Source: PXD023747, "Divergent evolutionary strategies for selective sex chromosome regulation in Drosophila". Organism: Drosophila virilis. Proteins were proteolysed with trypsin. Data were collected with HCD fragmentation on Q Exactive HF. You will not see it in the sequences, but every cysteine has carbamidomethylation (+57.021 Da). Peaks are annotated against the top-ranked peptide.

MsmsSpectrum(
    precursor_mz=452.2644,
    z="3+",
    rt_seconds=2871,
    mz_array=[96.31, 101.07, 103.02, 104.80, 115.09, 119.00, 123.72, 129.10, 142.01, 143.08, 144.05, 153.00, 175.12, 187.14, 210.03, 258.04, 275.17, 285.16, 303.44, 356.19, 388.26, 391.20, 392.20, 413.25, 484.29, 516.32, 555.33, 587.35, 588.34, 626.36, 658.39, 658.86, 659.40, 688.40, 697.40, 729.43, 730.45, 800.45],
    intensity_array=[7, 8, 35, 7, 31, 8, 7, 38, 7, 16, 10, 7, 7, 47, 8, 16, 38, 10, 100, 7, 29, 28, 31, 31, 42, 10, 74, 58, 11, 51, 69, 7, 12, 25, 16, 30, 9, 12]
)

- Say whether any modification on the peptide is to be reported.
  No modification to report.

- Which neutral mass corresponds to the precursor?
  1353.771 Da, obtained as 3 × (m/z − 1.00728).

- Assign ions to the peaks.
  275.17 y3
388.26 y4
516.32 y5
587.35 y6
658.39 y7
729.43 y8
800.45 y9
413.25 b5
484.29 b6
555.33 b7
626.36 b8
697.40 b9
129.10 y1-H2O
115.09 AA-CO internal
143.08 AA internal
285.16 AAAA internal
101.07 imm Q

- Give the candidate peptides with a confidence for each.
  KAAAAAAAAAAQLGAK - 99%

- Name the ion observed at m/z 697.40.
  Peak m/z 697.40 -> b9: the first 9 residues (KAAAAAAAA), charge 1+.

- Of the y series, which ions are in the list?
  y3, y4, y5, y6, y7, y8 and y9.

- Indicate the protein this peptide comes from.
  Pescadillo homolog (GJ14807, B4LQD0), residues 618 to 633.

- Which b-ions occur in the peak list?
  b5, b6, b7, b8 and b9.